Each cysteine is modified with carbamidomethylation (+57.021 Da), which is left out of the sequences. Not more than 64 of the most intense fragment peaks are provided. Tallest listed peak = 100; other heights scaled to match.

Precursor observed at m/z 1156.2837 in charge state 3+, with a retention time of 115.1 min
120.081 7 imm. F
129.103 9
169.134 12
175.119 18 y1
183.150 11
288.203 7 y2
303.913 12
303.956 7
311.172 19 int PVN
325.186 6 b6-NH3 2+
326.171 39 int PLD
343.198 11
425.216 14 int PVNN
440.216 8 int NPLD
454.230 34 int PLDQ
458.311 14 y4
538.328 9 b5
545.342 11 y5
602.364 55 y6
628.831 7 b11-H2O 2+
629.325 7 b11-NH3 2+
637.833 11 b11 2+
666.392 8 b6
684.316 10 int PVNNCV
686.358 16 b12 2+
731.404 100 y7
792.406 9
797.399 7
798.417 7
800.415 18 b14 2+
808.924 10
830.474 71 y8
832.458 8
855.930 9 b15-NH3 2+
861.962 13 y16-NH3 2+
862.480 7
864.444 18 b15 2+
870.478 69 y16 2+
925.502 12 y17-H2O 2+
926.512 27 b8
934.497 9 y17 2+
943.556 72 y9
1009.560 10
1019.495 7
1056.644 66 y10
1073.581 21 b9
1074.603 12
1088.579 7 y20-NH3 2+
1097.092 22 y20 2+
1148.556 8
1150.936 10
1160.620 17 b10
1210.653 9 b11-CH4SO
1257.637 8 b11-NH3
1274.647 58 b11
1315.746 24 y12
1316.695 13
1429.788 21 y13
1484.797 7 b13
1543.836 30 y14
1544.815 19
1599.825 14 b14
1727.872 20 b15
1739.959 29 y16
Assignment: KPVNVQM(ox)LFSNPLDQPVNNCVLLVEGSGLLR - 0.99
Mods: oxidation on M7
Formula: C152H252N42O46S2
Mass error: +5.2 ppm
Matched intensity: 85%
Taxon: Mus musculus
Stretches of unproven order: K1-V5, M7-L8, P16-V17, C20-V21, G28-L29

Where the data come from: The analysed material came from Mus musculus. Digestion was done with trypsin. Spectra were acquired by HCD fragmentation; the instrument was Q Exactive HF-X.